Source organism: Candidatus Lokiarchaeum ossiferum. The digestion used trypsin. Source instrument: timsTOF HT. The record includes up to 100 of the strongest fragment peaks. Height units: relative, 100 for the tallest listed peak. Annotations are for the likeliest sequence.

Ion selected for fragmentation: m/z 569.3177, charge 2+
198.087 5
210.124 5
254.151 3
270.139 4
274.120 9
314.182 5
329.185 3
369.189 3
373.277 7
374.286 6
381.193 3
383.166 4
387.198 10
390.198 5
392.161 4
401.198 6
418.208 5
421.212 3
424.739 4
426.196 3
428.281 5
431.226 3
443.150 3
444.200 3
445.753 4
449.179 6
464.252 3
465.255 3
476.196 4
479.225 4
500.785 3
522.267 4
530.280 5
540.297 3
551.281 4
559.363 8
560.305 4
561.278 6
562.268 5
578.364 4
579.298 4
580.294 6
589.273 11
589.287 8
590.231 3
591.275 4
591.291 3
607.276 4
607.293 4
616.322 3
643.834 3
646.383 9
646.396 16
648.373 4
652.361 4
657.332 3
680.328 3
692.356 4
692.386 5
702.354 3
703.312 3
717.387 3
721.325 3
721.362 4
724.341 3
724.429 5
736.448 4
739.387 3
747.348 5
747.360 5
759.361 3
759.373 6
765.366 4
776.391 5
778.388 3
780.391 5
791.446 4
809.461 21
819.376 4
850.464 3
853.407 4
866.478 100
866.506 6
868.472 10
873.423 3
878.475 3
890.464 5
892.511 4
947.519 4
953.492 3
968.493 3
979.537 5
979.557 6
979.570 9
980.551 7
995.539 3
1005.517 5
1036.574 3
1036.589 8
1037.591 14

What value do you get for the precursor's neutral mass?
1136.621 Da = 2 × (m/z − 1.00728).

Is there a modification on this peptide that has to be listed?
None to report.

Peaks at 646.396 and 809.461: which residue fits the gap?
The peaks are 163.065 apart, matching tyrosine (Y) with residue mass 163.063.

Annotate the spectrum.
373.277: y3
559.363: y4
646.396: y5
809.461: y6
866.478: y7
979.557: y8
1036.589: y9
329.185: b4
765.366: b7
791.446: y6-H2O
424.739: y7-H2O 2+
254.151: b3-H2O
561.278: b6-H2O
747.348: b7-H2O
560.305: precursor-H2O 2+
421.212: internal LGYS

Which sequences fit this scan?
* TGLGYSWLIK (99%)

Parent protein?
AAA+ ATPase domain-containing protein (NEF87_004165, A0ABY6HWJ9), residues 22 to 31.

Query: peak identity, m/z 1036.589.
m/z 1036.589 is y9: the last 9 residues (GLGYSWLIK), charge 1+.

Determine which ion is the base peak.
Ion y7 is the peak at m/z 866.478: the last 7 residues (GYSWLIK), charge 1+.